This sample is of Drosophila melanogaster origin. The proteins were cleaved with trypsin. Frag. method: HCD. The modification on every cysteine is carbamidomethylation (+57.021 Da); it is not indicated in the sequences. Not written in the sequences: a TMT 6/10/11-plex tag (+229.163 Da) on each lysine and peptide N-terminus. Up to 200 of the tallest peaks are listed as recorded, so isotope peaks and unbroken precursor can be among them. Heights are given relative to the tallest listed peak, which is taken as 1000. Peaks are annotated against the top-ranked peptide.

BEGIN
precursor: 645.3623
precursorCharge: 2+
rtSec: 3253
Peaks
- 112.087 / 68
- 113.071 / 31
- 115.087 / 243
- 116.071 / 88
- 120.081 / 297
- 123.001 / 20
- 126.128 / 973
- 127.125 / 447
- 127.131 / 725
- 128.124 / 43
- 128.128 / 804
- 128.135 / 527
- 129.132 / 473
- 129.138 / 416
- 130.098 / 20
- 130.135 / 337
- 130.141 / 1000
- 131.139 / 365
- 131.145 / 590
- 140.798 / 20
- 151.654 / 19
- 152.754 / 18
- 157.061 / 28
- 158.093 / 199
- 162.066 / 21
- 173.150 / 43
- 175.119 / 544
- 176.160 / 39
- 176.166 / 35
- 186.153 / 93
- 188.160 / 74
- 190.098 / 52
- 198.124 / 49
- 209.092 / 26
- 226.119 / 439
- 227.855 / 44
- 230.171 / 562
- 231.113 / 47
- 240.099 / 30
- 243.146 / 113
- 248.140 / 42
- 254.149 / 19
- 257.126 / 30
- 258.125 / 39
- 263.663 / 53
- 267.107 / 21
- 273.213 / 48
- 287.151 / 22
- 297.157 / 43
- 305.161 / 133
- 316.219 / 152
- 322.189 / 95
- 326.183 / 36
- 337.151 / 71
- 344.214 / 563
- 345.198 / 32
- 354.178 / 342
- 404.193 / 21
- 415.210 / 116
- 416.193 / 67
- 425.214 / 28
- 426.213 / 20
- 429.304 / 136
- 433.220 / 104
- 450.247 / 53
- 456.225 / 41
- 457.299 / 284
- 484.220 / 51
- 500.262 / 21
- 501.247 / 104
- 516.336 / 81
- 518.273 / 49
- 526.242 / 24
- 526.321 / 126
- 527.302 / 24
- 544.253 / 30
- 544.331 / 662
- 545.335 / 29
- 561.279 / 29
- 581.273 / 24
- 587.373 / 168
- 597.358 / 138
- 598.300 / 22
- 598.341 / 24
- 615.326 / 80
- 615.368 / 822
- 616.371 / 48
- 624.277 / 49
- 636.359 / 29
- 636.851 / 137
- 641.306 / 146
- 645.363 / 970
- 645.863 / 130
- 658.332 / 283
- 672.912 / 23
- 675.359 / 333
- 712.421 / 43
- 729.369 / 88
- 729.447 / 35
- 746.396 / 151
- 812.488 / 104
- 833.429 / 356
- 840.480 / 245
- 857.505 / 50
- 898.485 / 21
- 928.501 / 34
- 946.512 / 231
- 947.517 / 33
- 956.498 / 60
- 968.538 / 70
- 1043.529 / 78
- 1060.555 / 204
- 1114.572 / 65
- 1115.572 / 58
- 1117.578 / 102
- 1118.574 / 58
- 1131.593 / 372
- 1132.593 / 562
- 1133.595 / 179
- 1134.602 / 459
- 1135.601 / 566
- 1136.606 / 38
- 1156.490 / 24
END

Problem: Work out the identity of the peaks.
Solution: y1+ +R at 175.119, y2+ +F at 322.189, y3+ +Q at 450.247, y5+ +PQ at 675.359, y6+ +A at 746.396, y7+ +S at 833.429, y8+ +L at 946.512, b1+ +N at 344.214, b2+ +L at 457.299, b3+ +S at 544.331, b4+ +A at 615.368, b5+ +P at 712.421, b6+ +Q at 840.480, b7+ +Q at 968.538, y1-NH3+ at 158.093, y2-NH3+ at 305.161, y3-NH3+ at 433.220, y4-NH3+ at 561.279, y5-NH3+ at 658.332, y6-NH3+ at 729.369, y8-H2O+ at 928.501, b3-H2O+ at 526.321, b3-NH3+ at 527.302, b4-H2O+ at 597.358, b4-NH3+ at 598.341, a1+ at 316.219, a2+ at 429.304, a3+ at 516.336, a4+ at 587.373, a6+ at 812.488, p-H2O++ at 636.359, p-NH3++ at 636.851, p++ at 645.363, internal PQ-CO at 198.124, internal PQ at 226.119, internal QQ at 257.126, internal APQ at 297.157, internal PQQ at 354.178, internal QQF at 404.193, internal APQQ at 425.214, internal PQQF at 501.247, imm. R-NH3 at 112.087, imm. F at 120.081, cleaved tag at 230.171, reporter ion at 126.128, reporter ion at 127.125, reporter ion at 127.131, reporter ion at 128.124, reporter ion at 128.128, reporter ion at 128.135, reporter ion at 129.132, reporter ion at 129.138, reporter ion at 130.135, reporter ion at 130.141, reporter ion at 131.139, reporter ion at 131.145, b3+ iso1 at 545.335, b4+ iso1 at 616.371, p++ iso1 at 645.863, y8+ iso1 at 947.517

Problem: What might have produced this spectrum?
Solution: NLSAPQQFR
Posterior probability: 99%
Runners-up: none found

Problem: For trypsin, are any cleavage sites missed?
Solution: No, none.

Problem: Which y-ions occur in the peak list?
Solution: y1, y2, y3, y5, y6, y7 and y8.